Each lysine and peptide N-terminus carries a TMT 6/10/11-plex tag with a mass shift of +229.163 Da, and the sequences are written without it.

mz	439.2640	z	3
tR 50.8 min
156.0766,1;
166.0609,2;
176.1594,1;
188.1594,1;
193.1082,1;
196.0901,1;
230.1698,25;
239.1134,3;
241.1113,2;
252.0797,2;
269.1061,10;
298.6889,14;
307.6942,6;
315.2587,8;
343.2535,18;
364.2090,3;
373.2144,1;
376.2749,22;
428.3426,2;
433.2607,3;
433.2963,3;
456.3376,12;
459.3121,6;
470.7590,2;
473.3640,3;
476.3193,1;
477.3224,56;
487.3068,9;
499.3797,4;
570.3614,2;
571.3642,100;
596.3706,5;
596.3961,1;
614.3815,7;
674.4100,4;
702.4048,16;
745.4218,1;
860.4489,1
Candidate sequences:
- LIDMHTK, firm
Modified residues: only the fixed ones; Formula: C53[13C]8H104N12[15N]2O15S; Calculated mass: 1314.7735 Da; Precursor error: -2.6 ppm; Explained intensity: 91%; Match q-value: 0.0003; Protein match: Protein sly1 homolog (Slh, Q24179); Position in protein: 382-388; Protein's organism: Drosophila melanogaster; Neutral mass: 1314.770 Da; Order not fixed by the main ion series: none
Explained peaks: whole tag 230.1698, internal HT 239.1134, internal MH-CO 241.1113, internal MH 269.1061, y3-H2O 2+ 298.6889, y3 2+ 307.6942, a1 315.2587, b1 343.2535, y4-H2O 2+ 364.2090, y4 2+ 373.2144, y1 376.2749, a2 428.3426, parent-H2O 3+ 433.2607, b2 456.3376, y2-H2O 459.3121, b6 2+ 470.7590, y2 477.3224, b3 571.3642, y3-H2O 596.3706, y3 614.3815, a4 674.4100, b4 702.4048, y4 745.4218, y5 860.4489

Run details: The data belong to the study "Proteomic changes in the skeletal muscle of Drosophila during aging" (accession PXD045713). Sampled organism(s): Drosophila melanogaster. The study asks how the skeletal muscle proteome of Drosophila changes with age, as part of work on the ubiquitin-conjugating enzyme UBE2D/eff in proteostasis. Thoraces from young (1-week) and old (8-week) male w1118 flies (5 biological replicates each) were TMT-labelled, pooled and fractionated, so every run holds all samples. Sample conditions: run type: fraction series; strain: w1118; material: thorax (skeletal muscle), male; mixed conditions: age 1 week and 8 weeks; fraction: 3. Cleavage enzyme: trypsin. Instrument and fragmentation method: Orbitrap Fusion, HCD.